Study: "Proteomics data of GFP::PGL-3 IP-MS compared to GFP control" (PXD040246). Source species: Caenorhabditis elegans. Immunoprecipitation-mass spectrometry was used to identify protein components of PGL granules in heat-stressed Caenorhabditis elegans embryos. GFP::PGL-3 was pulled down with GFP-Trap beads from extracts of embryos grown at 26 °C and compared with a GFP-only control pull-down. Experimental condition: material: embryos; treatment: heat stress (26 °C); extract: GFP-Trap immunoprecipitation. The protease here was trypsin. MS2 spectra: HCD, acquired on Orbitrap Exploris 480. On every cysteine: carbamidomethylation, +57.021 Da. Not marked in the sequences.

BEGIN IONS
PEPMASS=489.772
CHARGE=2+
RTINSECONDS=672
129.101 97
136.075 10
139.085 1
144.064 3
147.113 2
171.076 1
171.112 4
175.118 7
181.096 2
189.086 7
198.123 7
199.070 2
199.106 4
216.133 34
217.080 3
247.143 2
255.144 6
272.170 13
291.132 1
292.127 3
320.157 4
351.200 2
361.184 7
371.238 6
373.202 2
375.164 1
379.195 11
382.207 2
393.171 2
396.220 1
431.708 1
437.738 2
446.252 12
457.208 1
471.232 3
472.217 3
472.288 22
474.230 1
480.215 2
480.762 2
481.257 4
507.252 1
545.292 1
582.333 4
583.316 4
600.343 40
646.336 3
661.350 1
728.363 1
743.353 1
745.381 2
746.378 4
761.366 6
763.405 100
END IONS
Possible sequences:
1. SKYQTVPR: firm
PTMs: none
Calculated monoisotopic mass: 977.5294 Da
Bond coverage: 7 of 7
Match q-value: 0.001
Residues whose order the peaks leave open: none
Fragment annotation:
  175.118 y1
  272.170 y2
  371.238 y3
  472.288 y4
  600.343 y5
  763.405 y6
  382.207 y6++
  446.252 y7++
  216.133 b2
  379.195 b3
  507.252 b4
  255.144 y2-NH3
  582.333 y5-H2O
  583.316 y5-NH3
  746.378 y6-NH3
  373.202 y6-H2O++
  437.738 y7-NH3++
  198.123 b2-H2O
  199.106 b2-NH3
  361.184 b3-H2O
  351.200 a3
  480.762 prec-H2O++
  481.257 prec-NH3++
  292.127 internal YQ
  375.164 internal YQT-H2O
  393.171 internal YQT
  136.075 Y immonium